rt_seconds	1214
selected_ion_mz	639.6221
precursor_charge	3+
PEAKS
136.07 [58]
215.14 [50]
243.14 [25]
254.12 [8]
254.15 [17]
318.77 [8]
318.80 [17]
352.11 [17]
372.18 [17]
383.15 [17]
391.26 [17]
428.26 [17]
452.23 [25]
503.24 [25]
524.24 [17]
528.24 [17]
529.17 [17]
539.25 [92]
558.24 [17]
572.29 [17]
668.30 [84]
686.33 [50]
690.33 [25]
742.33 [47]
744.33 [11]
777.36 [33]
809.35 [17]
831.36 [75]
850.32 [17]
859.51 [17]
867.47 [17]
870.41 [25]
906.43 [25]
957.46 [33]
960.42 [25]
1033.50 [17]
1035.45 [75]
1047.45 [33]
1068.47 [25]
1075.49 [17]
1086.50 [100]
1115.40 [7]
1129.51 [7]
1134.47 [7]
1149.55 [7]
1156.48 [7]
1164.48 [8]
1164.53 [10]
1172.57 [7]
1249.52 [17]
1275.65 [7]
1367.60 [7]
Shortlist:
#1 KAEVEEPSSEYESGYGR | 0.99
Molecular formula: C81H121N21O33
Calculated monoisotopic mass: 1915.8436 Da
Precursor error: +0.5 ppm
Protein match: Uncharacterized protein (CEY00_Acc02330, A0A2R6RYM7)
Residues: 259-275
Observed mass: 1915.844 Da
Stretches of unproven order: K1-V4, G14-R17
Ion assignments: 136.07 [immonium Y], 428.26 [b4], 452.23 [y4], 539.25 [y5], 668.30 [y6], 686.33 [b6], 831.36 [y7], 870.41 [b8], 957.46 [b9], 960.42 [y8], 1047.45 [y9], 1068.47 [b10-18], 1086.50 [b10], 1134.47 [y10]

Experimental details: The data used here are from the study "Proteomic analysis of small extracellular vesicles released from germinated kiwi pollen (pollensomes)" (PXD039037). Sample from Actinidia chinensis. Extracellular vesicles (pollensomes) were isolated from the medium of kiwi pollen germinated in vitro and profiled by proteomics. The aim was to characterise the vesicle proteome and its markers such as ALIX homolog. EVs pelleted by ultracentrifugation (100000 g) from germination medium, lysed in RIPA, S-trap trypsin digestion, RP-HPLC (C18 microflow) on TripleTOF 6600+, data-dependent acquisition (Top 30). Sample conditions: material: extracellular vesicles from pollen; treatment: germinated pollen; medium: germination medium (10% sucrose, boric acid, calcium nitrate). Cleaved with trypsin. Data were collected on TripleTOF 6600.